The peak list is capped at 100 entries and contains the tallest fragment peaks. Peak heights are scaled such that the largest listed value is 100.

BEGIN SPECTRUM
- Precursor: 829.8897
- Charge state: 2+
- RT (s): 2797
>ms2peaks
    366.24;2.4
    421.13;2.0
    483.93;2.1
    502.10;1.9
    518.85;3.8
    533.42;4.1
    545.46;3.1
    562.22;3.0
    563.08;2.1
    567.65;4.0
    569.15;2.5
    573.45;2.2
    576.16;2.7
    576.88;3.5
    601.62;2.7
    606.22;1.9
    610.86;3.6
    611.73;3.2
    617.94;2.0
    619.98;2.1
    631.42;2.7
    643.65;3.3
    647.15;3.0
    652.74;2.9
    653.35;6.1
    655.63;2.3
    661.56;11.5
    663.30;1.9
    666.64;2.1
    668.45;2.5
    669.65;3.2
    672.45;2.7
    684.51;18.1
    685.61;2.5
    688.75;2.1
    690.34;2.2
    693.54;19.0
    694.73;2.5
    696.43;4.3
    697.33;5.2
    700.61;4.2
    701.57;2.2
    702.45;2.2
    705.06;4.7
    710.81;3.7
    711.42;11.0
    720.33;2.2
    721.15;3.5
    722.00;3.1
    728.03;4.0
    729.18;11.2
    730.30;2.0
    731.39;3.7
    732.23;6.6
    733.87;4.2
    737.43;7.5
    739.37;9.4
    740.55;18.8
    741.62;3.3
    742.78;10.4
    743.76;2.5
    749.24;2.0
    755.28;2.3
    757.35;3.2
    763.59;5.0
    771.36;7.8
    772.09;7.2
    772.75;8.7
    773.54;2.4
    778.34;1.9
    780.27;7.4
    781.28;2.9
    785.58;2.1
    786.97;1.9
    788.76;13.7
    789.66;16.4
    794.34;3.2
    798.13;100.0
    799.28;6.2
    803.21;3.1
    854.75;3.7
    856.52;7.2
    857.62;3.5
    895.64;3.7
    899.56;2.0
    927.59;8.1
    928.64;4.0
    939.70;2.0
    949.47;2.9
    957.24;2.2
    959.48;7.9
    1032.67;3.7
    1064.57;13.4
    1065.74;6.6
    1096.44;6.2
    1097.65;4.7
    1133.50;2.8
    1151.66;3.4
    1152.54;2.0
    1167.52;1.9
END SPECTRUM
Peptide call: DAFGTAHRAHSSM(+15.99)VGV
P(correct): 0.99
Molecular formula: C69H107N23O23S
Calculated mass: 1657.7631 Da
Precursor error: +1.1 ppm
Intensity explained: 22%
Bonds covered: 8 of 15
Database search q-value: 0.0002
Organism: Schizosaccharomyces pombe
Stretches of unproven order: A2-H7, S12-M13, G15-V16
Peak annotations:
b13²⁺	693.54
b13-H2O²⁺	684.51
b10	1064.57
b14²⁺	742.78
y15²⁺	772.75
b9	927.59
y9	959.48
b8	856.52
b10 M+1	1065.74
y7	732.23
b9 M+1	928.64
b8 M+1	857.62
b11	1151.66
b11-H2O	1133.50
b11 M+1	1152.54

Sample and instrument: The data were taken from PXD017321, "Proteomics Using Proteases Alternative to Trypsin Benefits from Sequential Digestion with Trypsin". Sample source (organism): Schizosaccharomyces pombe OY26. Conditions of this sample: strain: oy26; material: whole cell lysate; extract: in-gel digest with AspN. The peptides come from proteins digested with Asp-N. Note that the data were acquired on LTQ Orbitrap Elite with CID fragmentation. Fragment m/z values are accurate only to about 0.5.